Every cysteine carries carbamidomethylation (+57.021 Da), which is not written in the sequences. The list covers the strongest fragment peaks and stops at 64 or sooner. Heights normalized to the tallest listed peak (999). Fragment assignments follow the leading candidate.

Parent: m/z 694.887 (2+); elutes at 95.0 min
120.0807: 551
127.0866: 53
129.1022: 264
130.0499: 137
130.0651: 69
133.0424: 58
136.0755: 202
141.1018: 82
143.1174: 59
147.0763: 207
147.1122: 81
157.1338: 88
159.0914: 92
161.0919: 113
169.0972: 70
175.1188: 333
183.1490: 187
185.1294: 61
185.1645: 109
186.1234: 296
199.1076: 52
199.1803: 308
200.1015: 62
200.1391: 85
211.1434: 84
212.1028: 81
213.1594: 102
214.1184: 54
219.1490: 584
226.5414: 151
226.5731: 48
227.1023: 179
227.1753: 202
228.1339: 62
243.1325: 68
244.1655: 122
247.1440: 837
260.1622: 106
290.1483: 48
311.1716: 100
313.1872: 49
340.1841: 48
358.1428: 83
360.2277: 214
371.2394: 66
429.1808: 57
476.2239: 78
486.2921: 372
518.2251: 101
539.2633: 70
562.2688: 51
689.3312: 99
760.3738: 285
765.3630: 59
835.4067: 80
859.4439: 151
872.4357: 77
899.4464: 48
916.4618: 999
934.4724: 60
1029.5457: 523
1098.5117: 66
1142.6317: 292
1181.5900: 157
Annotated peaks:
| m/z | ion |
|---|---|
| 916.4618 | y(8) |
| 247.1440 | b(2) |
| 219.1490 | a(2) |
| 120.0807 | imm. F |
| 1029.5457 | y(9) |
| 175.1188 | y(1) |
| 199.1803 | IL-CO internal |
| 186.1234 | NV-CO internal |
| 1142.6317 | y(10) |
| 760.3738 | y(6) |
| 360.2277 | b(3) |
| 227.1753 | IL internal |
| 859.4439 | y(7) |
| 185.1645 | VI-CO internal |
| 213.1594 | VI internal |
| 689.3312 | y(5) |
| 159.0914 | imm. W |
| 476.2239 | y(3) |
| 228.1339 | GVA internal |
| 214.1184 | NV internal |
| 290.1483 | y(2) |
Candidate peptides:
1. FVILGVANVWDR [99%]
Mods: none
Calculated mass: 1387.7612 Da
Cleavages seen: 9 of 11
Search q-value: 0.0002
Protein: Glycosyltransferase (Ferpe_0107, H9U9S6)
Species: Fervidobacterium pennivorans
Order not shown by the fragments: F1-V2, N8-V9

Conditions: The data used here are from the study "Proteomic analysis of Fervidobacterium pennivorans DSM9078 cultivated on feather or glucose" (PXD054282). organism=Fervidobacterium pennivorans DSM 9078. Protein digestion was performed with trypsin. Measurements were performed with Orbitrap Exploris 480 as the instrument.